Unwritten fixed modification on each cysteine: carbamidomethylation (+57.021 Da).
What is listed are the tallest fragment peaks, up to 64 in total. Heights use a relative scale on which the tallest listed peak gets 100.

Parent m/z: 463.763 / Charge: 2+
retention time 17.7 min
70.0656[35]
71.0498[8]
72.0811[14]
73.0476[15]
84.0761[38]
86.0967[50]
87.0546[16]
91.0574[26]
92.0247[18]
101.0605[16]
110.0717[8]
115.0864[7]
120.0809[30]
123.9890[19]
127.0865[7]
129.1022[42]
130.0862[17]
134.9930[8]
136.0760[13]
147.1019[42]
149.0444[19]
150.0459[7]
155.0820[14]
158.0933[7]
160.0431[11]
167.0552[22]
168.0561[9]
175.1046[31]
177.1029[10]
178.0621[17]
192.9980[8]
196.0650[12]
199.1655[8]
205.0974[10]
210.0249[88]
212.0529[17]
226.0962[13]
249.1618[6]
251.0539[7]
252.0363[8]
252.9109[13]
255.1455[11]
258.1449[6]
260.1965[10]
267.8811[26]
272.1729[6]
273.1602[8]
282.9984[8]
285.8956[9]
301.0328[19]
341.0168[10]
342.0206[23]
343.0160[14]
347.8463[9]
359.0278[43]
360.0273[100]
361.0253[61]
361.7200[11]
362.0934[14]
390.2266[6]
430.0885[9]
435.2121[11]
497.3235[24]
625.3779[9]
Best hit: FGPGAPKPR [0.90]
Formula: C43H67N13O10
Calculated mass: 925.5134 Da
Cleavages seen: 5 of 8
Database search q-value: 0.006
Protein: Cholesterol 24-hydroxylase (Cyp46a1, Q9WVK8)
Organism: Mus musculus
Neutral mass: 925.511 Da
Annotated peaks: 70.0656: Imm-P | 120.0809: Imm-F | 158.0933: y1-NH3 | 177.1029: a2 | 205.0974: b2 | 249.1618: y4^2 | 255.1455: y2-NH3 | 272.1729: y2 | 361.7200: y7^2 | 390.2266: y8^2 | 497.3235: y4 | 625.3779: y6

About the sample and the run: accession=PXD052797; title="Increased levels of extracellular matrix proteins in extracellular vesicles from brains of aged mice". Material from Mus musculus was analysed. Sample details: strain: C57BL/6J; material: brain extracellular vesicles. Peptides were produced with trypsin as the protease. Acquisition instrument: Q Exactive HF.